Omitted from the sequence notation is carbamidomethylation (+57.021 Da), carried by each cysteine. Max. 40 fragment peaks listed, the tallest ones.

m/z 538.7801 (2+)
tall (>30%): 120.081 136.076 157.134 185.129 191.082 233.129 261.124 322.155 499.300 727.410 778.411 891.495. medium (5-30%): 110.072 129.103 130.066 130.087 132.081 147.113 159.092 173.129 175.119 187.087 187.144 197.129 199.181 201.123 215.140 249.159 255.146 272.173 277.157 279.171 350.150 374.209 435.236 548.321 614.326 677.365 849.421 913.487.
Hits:
#1 YWLDPNLR, 99%
Modified residues: none
Elemental formula: C51H73N13O13
Calculated mass: 1075.5451 Da
Error: +0.5 ppm
Matched intensity: 31%
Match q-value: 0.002
Peak labels: 175.119 = y1, 499.300 = y4, 614.326 = y5, 727.410 = y6, 913.487 = y7, 350.150 = b2, 322.155 = a2, 435.236 = a3, 136.076 = imm. Y, 159.092 = imm. W

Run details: Recorded for this sample: organism: Gallus gallus; fraction: high-pH fraction 7. The digesting enzyme was trypsin. Recorded with HCD fragmentation (instrument: Q Exactive).